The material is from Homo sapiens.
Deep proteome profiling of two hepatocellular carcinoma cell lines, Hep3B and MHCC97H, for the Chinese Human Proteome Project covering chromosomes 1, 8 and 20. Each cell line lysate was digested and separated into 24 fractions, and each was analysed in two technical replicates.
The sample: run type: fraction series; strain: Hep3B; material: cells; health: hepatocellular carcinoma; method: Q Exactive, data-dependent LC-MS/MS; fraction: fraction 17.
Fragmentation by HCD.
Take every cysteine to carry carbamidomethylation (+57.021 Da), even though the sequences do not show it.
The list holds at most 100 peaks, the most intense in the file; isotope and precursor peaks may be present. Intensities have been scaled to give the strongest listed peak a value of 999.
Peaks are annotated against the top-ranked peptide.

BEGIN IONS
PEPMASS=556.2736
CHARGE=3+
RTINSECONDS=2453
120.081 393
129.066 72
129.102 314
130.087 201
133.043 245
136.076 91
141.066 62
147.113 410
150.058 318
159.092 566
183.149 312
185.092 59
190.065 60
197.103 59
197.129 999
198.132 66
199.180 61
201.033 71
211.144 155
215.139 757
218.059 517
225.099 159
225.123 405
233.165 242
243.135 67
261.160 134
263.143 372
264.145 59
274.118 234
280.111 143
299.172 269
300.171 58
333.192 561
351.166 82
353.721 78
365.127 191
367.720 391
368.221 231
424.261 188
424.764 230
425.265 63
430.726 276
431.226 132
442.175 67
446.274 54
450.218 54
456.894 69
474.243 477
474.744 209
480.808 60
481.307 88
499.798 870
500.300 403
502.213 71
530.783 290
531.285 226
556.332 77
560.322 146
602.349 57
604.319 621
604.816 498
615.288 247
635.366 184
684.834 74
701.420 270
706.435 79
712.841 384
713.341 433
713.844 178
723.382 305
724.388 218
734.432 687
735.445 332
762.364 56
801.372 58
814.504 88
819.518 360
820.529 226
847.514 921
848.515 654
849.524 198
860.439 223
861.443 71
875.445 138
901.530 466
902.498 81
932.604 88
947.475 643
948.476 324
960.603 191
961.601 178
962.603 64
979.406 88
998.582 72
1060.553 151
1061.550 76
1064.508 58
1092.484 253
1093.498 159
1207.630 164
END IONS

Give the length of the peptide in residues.
A total of 13 residues.

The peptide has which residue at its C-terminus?
Lysine, symbol K.

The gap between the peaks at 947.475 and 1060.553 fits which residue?
Observed 113.078, residue mass 113.084, matched to leucine or isoleucine (L/I).

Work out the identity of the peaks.
147.113 [y1 +K]; 333.192 [y2 +W]; 446.274 [y3 +I]; 560.322 [y4 +N]; 723.382 [y5 +Y]; 860.439 [y6 +H]; 430.726 [y6^2]; 947.475 [y7 +S]; 474.243 [y7^2]; 1060.553 [y8 +L]; 530.783 [y8^2]; 1207.630 [y9 +F]; 604.319 [y9^2]; 712.841 [y11^2 +GC]; 243.135 [b2 +EL]; 129.102 [y1-H2O]; 130.087 [y1-NH3]; 225.123 [b2-H2O]; 442.175 [b4-H2O]; 215.139 [a2]; 365.127 [GCF internal]; 120.081 [immonium F]; 133.043 [immonium C(cam)]; 136.076 [immonium Y]; 159.092 [immonium W]; 431.226 [y6^2 iso1]; 474.744 [y7^2 iso1]; 531.285 [y8^2 iso1]; 604.816 [y9^2 iso1]; 713.341 [y11^2 iso1]; 713.844 [y11^2 iso2]; 724.388 [y5 iso1]; 861.443 [y6 iso1]; 948.476 [y7 iso1]; 1061.550 [y8 iso1]

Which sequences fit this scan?
* ELGCFLSHYNIWK (very high, 99%)